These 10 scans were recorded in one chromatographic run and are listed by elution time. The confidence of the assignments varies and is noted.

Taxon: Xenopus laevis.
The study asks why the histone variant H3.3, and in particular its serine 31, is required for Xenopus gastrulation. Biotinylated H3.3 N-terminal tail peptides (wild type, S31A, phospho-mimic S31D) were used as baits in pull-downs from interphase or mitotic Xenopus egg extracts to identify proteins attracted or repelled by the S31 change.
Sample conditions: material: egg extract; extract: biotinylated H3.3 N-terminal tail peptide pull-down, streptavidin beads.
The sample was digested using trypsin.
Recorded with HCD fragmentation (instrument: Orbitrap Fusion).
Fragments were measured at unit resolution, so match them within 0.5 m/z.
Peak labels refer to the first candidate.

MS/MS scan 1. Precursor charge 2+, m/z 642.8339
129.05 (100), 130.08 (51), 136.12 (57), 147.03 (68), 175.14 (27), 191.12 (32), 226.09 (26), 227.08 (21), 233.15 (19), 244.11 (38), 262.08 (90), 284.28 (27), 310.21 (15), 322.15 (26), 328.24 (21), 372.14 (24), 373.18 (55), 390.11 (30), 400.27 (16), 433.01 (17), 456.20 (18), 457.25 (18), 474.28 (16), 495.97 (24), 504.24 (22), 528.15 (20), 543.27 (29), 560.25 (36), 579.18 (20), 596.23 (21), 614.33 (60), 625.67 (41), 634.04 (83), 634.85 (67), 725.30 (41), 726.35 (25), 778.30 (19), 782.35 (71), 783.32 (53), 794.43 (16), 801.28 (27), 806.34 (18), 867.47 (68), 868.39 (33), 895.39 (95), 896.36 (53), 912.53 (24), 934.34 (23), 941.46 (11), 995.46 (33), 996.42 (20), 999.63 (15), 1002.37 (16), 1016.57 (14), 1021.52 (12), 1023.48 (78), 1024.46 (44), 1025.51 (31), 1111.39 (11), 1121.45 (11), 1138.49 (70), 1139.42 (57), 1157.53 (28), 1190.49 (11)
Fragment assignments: 147.03 is y1+, 262.08 is y2+, 390.11 is y3+, 560.25 is y5+, 596.23 is b4+, 725.30 is b5+, 782.35 is b6+, 895.39 is b7+, 1023.48 is b8+, 1138.49 is b9+, 372.14 is y3-H2O+, 543.27 is y5-NH3+, 579.18 is b4-NH3+, 1121.45 is b9-NH3+, 129.05 is a1+ or y1-H2O+, 634.04 is parent-H2O++, 136.12 is immonium Y, 726.35 is b5+ isotope, 896.36 is b7+ isotope, 1024.46 is b8+ isotope, 1139.42 is b9+ isotope
Rank 1: RLYYEGLQDK
Probability correct: 95%
Alternatives: none

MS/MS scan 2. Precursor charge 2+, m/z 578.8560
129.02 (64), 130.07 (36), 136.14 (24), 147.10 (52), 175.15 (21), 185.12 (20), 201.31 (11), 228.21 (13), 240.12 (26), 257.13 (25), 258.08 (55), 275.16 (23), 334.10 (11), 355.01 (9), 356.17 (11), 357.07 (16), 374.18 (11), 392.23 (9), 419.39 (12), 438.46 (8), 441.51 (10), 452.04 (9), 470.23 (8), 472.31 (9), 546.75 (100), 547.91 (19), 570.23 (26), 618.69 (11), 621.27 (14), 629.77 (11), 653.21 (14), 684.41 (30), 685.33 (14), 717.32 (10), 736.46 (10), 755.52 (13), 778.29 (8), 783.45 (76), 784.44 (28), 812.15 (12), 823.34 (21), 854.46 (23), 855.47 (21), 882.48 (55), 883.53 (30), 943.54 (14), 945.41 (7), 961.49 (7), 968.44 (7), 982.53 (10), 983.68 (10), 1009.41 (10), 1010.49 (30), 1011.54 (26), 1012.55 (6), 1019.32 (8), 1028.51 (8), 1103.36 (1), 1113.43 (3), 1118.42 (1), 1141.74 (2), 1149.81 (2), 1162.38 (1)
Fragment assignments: 147.10 is y1+, 275.16 is y2+, 374.18 is y3+, 684.41 is b6+, 783.45 is b7+, 392.23 is b7++, 882.48 is b8+, 1010.49 is b9+, 129.02 is y1-H2O+, 257.13 is y2-H2O+, 356.17 is y3-H2O+, 685.33 is b6+ isotope, 784.44 is b7+ isotope, 883.53 is b8+ isotope
Rank 1: IRELTAVVQK
Probability correct: 45%
Alternatives: QNTVIQVVKK (5%)
The fragments do not clearly separate these candidates.

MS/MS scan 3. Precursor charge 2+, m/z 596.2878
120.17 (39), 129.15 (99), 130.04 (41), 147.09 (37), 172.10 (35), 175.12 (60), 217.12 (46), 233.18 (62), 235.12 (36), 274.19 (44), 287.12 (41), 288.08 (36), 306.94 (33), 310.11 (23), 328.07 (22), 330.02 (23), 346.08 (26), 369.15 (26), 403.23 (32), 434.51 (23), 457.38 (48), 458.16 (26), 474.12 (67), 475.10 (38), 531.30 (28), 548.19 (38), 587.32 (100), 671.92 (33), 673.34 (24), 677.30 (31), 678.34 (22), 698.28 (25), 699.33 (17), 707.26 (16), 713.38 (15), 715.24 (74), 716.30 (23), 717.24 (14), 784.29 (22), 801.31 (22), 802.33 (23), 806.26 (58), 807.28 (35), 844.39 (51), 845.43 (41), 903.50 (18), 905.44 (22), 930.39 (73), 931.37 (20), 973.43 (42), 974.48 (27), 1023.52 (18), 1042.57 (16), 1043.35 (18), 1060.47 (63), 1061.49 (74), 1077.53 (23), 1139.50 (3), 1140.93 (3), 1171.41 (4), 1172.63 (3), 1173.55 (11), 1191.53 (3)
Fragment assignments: 175.12 is y1+, 274.19 is y2+, 403.23 is y3+, 474.12 is y4+, 715.24 is y6+, 844.39 is y7+, 973.43 is y8+, 1060.47 is y9+, 698.28 is y6-NH3+, 1042.57 is y9-H2O+, 1043.35 is y9-NH3+, 330.02 is b3-H2O+, 716.30 is y6+ isotope, 974.48 is y8+ isotope
Rank 1: MSEEQLAEVR
Probability correct: 99%
Alternatives: none

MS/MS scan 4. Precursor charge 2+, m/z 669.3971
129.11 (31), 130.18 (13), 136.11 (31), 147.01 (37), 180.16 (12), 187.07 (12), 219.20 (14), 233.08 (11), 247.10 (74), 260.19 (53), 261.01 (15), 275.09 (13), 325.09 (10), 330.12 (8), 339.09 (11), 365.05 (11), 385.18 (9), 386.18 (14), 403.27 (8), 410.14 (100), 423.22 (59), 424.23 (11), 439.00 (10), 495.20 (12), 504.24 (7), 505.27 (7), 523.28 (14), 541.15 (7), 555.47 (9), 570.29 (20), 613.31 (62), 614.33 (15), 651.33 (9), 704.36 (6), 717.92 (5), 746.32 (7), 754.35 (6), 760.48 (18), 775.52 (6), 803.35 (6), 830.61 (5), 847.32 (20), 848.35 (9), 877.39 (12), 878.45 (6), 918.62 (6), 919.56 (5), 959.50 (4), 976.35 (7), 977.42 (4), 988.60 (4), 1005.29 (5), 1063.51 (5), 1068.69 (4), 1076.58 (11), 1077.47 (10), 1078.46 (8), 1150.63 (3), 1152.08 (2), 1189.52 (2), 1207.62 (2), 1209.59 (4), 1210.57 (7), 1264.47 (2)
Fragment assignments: none
Rank 1: not identified

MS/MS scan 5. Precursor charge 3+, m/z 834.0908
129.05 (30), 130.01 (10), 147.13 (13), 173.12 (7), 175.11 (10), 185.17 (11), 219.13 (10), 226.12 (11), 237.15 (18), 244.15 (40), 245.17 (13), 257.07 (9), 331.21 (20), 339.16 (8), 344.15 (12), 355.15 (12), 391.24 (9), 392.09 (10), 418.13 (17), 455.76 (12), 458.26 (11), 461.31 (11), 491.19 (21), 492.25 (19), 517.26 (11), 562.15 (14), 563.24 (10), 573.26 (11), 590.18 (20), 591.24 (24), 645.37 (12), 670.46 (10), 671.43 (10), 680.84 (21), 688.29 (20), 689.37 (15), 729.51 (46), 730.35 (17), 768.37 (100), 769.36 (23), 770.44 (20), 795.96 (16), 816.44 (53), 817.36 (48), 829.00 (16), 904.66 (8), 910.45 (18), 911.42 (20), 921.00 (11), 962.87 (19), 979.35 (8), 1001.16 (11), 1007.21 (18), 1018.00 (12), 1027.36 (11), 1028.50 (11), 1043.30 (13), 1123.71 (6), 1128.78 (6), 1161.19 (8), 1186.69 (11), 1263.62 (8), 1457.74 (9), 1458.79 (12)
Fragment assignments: 147.13 is y1+, 331.21 is y3+, 517.26 is y4+, 645.37 is y5+, 910.45 is y8+, 455.76 is y8++, 1263.62 is y11+, 680.84 is y12++, 1457.74 is y13+, 729.51 is y13++, 1007.21 is y18++, 1043.30 is b10+, 795.96 is b15++, 129.05 is y1-H2O+, 173.12 is a2+
Rank 1: EASSLGNQQQPPPQQPPAKWPSK
Probability correct: 85%
Alternatives: none

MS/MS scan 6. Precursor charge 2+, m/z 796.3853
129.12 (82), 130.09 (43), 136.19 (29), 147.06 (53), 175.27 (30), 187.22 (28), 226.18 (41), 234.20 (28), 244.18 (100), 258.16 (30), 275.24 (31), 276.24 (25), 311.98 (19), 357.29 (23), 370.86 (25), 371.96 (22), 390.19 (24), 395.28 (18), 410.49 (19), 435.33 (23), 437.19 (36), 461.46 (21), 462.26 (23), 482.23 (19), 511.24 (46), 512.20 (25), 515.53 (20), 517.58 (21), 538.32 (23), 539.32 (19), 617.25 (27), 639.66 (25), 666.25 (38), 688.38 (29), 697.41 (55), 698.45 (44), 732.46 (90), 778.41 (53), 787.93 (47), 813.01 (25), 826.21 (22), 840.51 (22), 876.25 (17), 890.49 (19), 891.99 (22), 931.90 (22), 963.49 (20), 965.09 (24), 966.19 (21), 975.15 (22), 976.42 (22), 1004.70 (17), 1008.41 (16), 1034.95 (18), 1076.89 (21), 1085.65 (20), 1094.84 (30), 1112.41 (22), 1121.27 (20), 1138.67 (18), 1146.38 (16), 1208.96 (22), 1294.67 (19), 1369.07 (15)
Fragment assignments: none
Rank 1: none found

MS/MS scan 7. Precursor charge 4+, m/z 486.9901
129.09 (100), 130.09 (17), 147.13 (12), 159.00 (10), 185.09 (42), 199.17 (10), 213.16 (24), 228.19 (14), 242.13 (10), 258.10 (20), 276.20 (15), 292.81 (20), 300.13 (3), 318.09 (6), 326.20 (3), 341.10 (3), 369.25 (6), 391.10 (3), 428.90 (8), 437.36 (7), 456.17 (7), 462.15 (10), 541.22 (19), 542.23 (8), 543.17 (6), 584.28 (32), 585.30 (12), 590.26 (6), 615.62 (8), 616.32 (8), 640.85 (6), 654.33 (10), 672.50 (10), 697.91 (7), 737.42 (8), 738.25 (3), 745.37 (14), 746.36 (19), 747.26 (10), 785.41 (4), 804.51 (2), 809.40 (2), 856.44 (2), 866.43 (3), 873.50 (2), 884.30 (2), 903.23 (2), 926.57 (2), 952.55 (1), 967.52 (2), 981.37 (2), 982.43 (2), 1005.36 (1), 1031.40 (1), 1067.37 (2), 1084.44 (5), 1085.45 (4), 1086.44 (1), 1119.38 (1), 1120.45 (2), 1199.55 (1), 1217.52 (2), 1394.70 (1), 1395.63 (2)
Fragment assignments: 147.13 is y1+, 276.20 is y2+, 745.37 is y13++, 809.40 is y14++, 584.28 is b5+, 292.81 is b5++, 1394.70 is b13+, 697.91 is b13++, 129.09 is y1-H2O+, 258.10 is y2-H2O+, 737.42 is y6-H2O+, 982.43 is y9-H2O+, 672.50 is y12-H2O++, 300.13 is a3+, 585.30 is b5+ isotope
Rank 1: TLLQKMTEASSGFQM(+15.99)EK
Probability correct: 75%
Alternatives: none

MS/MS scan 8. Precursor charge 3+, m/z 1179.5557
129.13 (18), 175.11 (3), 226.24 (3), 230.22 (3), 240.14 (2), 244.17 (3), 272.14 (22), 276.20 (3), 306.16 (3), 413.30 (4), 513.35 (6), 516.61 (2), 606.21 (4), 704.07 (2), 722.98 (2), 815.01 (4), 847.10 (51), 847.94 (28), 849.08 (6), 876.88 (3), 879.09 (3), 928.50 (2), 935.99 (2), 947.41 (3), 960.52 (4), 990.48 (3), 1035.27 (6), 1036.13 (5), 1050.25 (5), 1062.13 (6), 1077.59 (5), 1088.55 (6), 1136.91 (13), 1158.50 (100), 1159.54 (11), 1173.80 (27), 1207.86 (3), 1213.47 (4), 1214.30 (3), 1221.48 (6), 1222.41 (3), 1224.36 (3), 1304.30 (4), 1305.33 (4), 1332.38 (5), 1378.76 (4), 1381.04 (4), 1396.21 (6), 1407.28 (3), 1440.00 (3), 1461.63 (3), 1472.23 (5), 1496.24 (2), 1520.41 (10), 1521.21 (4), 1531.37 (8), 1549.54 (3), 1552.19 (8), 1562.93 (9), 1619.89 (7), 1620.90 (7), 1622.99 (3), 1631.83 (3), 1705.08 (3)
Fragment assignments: none
Rank 1: unidentified

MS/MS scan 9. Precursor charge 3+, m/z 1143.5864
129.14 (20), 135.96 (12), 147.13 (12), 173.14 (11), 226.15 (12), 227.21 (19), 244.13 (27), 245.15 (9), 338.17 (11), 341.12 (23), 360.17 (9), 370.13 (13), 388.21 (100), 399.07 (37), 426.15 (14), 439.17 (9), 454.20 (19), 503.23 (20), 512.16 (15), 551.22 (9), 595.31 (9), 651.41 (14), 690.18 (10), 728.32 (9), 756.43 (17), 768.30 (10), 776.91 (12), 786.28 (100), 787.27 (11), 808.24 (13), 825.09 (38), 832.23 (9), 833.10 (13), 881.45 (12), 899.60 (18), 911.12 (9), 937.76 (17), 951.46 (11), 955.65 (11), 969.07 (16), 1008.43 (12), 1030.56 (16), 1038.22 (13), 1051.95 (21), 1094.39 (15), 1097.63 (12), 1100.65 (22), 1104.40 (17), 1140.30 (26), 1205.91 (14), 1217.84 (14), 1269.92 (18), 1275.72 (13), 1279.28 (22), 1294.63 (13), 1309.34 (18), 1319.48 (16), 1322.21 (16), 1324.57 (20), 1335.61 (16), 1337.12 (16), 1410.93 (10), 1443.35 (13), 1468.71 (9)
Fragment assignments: none
Rank 1: not identified

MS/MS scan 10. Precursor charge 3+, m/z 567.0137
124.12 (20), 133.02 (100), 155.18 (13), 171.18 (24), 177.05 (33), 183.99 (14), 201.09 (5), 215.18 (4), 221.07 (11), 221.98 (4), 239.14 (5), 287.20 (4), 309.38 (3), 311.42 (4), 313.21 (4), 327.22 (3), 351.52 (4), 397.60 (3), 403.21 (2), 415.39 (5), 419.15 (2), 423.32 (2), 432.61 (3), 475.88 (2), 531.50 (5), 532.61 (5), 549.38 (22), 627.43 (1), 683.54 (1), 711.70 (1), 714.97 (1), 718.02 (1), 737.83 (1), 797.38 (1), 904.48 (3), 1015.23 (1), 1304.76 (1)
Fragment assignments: none
Rank 1: no peptide assigned